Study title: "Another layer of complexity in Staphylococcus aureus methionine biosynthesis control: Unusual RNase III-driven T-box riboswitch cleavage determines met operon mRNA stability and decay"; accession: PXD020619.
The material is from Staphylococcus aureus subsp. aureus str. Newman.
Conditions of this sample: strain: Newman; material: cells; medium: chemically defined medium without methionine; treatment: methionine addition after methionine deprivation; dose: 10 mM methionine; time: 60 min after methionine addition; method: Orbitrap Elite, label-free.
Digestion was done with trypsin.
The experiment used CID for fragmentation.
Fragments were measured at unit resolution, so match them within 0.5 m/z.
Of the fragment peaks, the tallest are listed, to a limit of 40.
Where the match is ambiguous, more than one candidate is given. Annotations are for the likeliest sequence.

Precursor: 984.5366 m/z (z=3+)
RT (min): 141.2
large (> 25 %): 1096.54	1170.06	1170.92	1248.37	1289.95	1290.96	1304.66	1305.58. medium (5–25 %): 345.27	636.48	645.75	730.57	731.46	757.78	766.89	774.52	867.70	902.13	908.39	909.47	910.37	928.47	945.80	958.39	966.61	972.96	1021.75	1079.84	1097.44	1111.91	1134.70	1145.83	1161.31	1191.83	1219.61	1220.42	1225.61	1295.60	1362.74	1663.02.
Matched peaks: y(3) (345.27), y(9) (867.70), y(11) (1079.84), y(13) (1289.95), y(13)^2+ (645.75), y(23)^3+ (774.52), y(24)^2+ (1225.61), y(26)^2+ (1362.74), b(9) (1134.70), b(10) (1191.83), b(15) (1663.02), b(20)^2+ (1111.91), b(23)^2+ (1219.61), b(25)-18^2+ (1295.60), y(8) or y(15)^2+ (730.57), b(8) or y(21)-18^2+ (1021.75), b(25)^2+ or b(11) (1304.66), y(13) isotope (1290.96)
Interpretation: (cam)-LGFKEMEEIGLSTGLPLVLHGGTGIPTK
Probability correct: 0.35
Close rivals: anything else [0.65]
Measured neutral mass: 2950.588 Da